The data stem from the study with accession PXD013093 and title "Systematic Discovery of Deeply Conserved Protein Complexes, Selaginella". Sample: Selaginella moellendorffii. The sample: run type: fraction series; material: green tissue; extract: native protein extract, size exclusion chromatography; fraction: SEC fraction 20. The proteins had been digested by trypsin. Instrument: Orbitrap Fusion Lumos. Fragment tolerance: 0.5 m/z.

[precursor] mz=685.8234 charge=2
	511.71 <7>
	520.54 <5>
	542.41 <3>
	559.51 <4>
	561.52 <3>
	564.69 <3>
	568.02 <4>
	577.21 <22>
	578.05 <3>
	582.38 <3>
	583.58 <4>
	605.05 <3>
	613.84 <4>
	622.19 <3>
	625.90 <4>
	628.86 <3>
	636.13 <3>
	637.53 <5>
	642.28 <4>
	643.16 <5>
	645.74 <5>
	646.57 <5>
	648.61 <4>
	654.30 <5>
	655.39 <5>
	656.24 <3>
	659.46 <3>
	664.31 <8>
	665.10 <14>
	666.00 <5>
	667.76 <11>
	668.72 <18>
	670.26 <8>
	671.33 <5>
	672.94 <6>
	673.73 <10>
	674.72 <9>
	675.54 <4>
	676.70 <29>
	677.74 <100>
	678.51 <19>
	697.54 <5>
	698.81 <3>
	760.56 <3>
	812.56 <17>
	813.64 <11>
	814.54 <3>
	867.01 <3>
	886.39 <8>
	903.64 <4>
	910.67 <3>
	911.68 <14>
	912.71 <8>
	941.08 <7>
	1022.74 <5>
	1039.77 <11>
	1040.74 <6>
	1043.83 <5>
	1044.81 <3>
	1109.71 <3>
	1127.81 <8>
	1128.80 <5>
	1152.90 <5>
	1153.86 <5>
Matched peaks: 697.54 is y6, 812.56 is y7 +D, 911.68 is y8 +V, 1039.77 is y9 +Q, 1152.90 is y10 +I, 577.21 is y10 2+, 559.51 is b5, 1127.81 is b10, 542.41 is b5-NH3, 1109.71 is b10-H2O, 646.57 is a6, 813.64 is y7 iso1, 912.71 is y8 iso1, 1040.74 is y9 iso1, 1128.80 is b10 iso1
Leading candidate: SMIQVDDHSNPK, confident
Modified residues: none | Mass error: +1.9 ppm | Share of listed intensity explained: 24% | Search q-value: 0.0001 | Neutral mass: 1369.632 Da | Residues whose order the peaks leave open: S1-M2, D7-N10, P11-K12